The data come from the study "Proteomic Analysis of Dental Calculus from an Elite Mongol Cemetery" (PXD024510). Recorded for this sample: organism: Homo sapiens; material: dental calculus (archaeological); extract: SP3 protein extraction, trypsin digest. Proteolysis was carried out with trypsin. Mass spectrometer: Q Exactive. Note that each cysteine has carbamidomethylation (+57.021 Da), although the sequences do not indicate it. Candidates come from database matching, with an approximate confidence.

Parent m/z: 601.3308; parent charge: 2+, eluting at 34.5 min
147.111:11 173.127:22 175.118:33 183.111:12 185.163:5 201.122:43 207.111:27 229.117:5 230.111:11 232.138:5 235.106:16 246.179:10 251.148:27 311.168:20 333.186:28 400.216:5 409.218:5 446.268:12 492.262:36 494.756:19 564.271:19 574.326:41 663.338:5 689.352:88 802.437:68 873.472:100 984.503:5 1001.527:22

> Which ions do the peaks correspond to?
y_1 +R 175.118 | y_2 +G 232.138 | y_3 +T 333.186 | y_4 +L 446.268 | y_5 +Q 574.326 | y_6 +D 689.352 | y_7 +L 802.437 | y_8 +A 873.472 | y_9 +Q 1001.527 | b_2 +VT 201.122 | b_4 +QA 400.216 | y_9-NH3 984.503 | y_9-H2O++ 492.262 | b_2-H2O 183.111 | b_3-H2O 311.168 | a_2 173.127 | int. LD 229.117 | int. TQ 230.111

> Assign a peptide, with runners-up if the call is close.
VTQALDQLTGR (99%)

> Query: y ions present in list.
y1, y2, y3, y4, y5, y6, y7, y8 and y9.

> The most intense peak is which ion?
That's y_8 at m/z 873.472, in other words the last 8 residues (ALDQLTGR), charge 1+.